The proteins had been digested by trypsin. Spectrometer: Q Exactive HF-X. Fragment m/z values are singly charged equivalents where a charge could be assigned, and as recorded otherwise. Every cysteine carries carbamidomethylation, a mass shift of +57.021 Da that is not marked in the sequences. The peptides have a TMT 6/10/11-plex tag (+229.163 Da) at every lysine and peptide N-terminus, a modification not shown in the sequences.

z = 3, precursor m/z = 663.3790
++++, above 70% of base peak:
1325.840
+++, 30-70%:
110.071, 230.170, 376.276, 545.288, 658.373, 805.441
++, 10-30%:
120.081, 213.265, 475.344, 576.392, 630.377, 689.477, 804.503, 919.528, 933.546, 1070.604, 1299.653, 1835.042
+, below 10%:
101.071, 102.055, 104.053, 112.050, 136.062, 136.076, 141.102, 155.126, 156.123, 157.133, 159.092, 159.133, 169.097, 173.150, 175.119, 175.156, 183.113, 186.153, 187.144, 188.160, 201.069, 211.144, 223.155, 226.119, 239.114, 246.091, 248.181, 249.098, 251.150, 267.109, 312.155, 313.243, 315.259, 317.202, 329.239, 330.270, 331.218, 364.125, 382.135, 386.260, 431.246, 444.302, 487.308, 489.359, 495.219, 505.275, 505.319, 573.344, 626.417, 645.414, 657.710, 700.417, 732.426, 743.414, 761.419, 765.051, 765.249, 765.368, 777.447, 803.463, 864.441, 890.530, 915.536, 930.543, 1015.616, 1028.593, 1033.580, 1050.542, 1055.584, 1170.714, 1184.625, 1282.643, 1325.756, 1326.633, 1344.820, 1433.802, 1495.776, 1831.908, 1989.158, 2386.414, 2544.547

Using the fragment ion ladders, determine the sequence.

For the precursor at m/z 663.3790 in charge state 3+, the neutral mass is 1987.115 Da.

y series | from C-terminus | start H2O + H+ (19.018):
y1 376.276: +357.258 = K(+229.16)
y2 475.344: +99.068 = V
y3 576.392: +101.048 = T
y4 689.477: +113.085 = L/I
y5 804.503: +115.026 = D
y6 933.546: +129.043 = E
y7 1070.604: +137.058 = H
Spacing between the final y ion and MH+: 917.52 = an open gap

b ladder from the N-terminus, baseline proton = 1.007:
b1 317.202: +316.195 = S with the terminal +229.16
b2 431.246: +114.044 = N
b3 545.288: +114.042 = N
b4 658.373: +113.085 = L/I
b5 805.441: +147.068 = F
b7 1055.584: +250.143 = perhaps H + L/I (order unknown)
b8 1184.625: +129.041 = E
b9 1299.653: +115.028 = D

Given the precursor mass, the b ion at 805.441 and the y ion at 1070.604 break bonds that are 113.08 apart: L/I

Result: SNNIFLHEDLTVK, 1987.114 Da (calculated). These steps cannot tell L from I.

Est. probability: 99%
Peaks accounted for: Imm-E (102.055); Imm-H (110.071); Imm-F (120.081); int(LH-CO) (223.155); cleaved tag (230.170); int(HE-CO) (239.114); int(HE-H2O) (249.098); int(LH) (251.150); int(HE) (267.109); b1 (317.202); int(HED-H2O) (364.125); y1 (376.276); int(HED) (382.135); b2 (431.246); y2 (475.344); int(LHED) (495.219); b3 (545.288); y3 (576.392); a4 (630.377); precursor-NH3+++ (657.710); b4 (658.373); y4 (689.477); a5 (777.447); y5 (804.503); b5 (805.441); y6-H2O (915.536); y6 (933.546); b7 (1055.584); y7 (1070.604); b8 (1184.625); b9 (1299.653); b11-H2O (1495.776)